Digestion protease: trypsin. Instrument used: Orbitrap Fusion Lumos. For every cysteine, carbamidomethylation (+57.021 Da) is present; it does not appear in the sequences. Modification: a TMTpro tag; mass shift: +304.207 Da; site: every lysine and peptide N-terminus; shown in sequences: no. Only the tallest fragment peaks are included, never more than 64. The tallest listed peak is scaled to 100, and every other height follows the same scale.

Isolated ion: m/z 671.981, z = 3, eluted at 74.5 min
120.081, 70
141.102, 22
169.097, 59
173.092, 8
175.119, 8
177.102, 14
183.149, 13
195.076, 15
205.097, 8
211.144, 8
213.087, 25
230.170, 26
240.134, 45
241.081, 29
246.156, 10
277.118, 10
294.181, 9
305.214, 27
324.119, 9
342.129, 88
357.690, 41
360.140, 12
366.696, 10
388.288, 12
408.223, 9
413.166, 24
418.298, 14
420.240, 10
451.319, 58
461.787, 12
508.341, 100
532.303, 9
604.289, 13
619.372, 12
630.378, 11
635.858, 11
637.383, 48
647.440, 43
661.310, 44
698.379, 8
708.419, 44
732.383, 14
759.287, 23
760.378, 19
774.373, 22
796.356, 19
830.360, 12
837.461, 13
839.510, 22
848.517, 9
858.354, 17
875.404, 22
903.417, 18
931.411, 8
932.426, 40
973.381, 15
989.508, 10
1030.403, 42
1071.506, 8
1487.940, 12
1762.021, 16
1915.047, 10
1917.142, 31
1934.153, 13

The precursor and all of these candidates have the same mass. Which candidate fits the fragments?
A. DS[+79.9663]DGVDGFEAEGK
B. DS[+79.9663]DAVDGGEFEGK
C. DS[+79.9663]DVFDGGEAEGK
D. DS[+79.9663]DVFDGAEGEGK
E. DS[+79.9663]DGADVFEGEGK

The answer is A. The matched b and y ions number 10 for A, 4 for B, 6 for C, 4 for D and 5 for E.

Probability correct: 99%
Assigned peaks:
451.319,y1
508.341,y2
637.383,y3
708.419,y4
837.461,y5
420.240,b1
759.287,b4
858.354,b5
973.381,b6
1030.403,b7
619.372,y3-H2O
604.289,b3-H3PO4
661.310,b4-H3PO4
760.378,b5-H3PO4
875.404,b6-H3PO4
932.426,b7-H3PO4
830.360,a5
177.102,internal GF-CO
205.097,internal GF
277.118,internal FE
120.081,immonium F
305.214,whole tag